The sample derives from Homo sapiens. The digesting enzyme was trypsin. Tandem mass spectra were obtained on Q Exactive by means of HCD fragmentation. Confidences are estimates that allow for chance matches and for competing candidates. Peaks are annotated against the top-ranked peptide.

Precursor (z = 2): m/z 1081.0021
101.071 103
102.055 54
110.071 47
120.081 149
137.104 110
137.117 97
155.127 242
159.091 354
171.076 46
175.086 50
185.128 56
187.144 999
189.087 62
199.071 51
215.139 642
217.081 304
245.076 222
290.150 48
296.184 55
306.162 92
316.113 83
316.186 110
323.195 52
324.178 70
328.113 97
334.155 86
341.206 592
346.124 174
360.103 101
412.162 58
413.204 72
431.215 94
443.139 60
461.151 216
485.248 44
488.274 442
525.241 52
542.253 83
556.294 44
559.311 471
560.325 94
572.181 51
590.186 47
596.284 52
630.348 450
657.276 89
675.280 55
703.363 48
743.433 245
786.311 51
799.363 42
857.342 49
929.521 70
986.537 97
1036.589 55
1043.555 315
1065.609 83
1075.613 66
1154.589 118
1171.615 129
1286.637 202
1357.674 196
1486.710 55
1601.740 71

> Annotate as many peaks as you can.
155.127 -> y1 | 341.206 -> y2 | 488.274 -> y3 | 559.311 -> y4 | 630.348 -> y5 | 743.433 -> y6 | 986.537 -> y8 | 1043.555 -> y9 | 1171.615 -> y10 | 1286.637 -> y11 | 1357.674 -> y12 | 1486.710 -> y13 | 1601.740 -> y14 | 215.139 -> b2 | 316.186 -> b3 | 431.215 -> b4 | 675.280 -> b6 | 137.117 -> y1-H2O | 323.195 -> y2-H2O | 324.178 -> y2-NH3 | 1154.589 -> y10-NH3 | 413.204 -> b4-H2O | 657.276 -> b6-H2O | 786.311 -> b7-H2O | 187.144 -> a2 | 185.128 -> internal LA | 189.087 -> internal TD-CO | 199.071 -> internal TD-H2O | 217.081 -> internal TD | 245.076 -> internal DE | 290.150 -> internal AAF | 306.162 -> internal FW-CO | 316.113 -> internal DEA | 328.113 -> internal TDE-H2O | 334.155 -> internal FW | 346.124 -> internal TDE | 360.103 -> internal DED | 461.151 -> internal TDED | 101.071 -> imm(Q) | 102.055 -> imm(E) | 120.081 -> imm(F) | 159.091 -> imm(W)

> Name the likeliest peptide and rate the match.
TLTDEDEADQGGWLAAFWK(+8.01)
Probability: 99%